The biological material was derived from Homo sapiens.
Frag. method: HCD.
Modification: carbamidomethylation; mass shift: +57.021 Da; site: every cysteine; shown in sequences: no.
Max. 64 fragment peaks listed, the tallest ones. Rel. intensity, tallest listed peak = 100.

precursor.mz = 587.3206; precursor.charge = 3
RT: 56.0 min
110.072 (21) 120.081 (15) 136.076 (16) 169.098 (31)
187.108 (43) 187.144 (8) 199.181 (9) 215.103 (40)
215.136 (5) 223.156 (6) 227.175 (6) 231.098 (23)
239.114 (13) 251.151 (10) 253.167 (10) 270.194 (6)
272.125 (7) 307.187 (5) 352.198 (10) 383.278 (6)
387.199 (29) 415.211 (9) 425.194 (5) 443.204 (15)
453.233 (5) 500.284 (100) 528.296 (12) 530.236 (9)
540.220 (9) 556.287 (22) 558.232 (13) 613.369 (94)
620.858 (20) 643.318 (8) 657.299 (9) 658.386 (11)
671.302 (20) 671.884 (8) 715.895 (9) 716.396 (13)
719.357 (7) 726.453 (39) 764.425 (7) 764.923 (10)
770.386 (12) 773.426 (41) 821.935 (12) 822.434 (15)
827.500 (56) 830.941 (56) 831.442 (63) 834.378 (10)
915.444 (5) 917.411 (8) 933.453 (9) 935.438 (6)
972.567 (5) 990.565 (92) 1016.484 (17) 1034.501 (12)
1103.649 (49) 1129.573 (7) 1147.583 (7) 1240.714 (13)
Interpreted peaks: immonium H 110.072 | immonium F 120.081 | immonium Y 136.076 | a2 187.108 | int. LI-CO 199.181 | b2 215.103 | int. HL-CO 223.156 | int. LI 227.175 | y2 231.098 | int. TH 239.114 | int. HL 251.151 | int. LR 270.194 | b3 272.125 | y5^2+ 307.187 | int. THL 352.198 | int. ILR 383.278 | y3 387.199 | int. GFTH 443.204 | y4 500.284 | y5 613.369 | y10^2+ 620.858 | b6 657.299 | y6 726.453 | y13-H2O^2+ 764.425 | y13-H2O^2+ M+1 764.923 | b7 770.386 | y13^2+ 773.426 | y14-H2O^2+ 821.935 | y14-NH3^2+ 822.434 | y7 827.500 | y14^2+ 830.941 | y14^2+ M+1 831.442 | b8-H2O 915.444 | b8 933.453 | y8 990.565 | b9-H2O 1016.484 | b9 1034.501 | y9 1103.649 | b10-H2O 1129.573 | b10 1147.583 | y10 1240.714
Hits:
* VDGFTHLYTLILRPD (almost certain, 99%)
Modified residues: none
Elemental formula: C82H126N20O23
Error: +5.4 ppm
Protein's organism: Homo sapiens
Precursor neutral mass: 1758.940 Da
Residues whose order the peaks leave open: F4-T5, P14-D15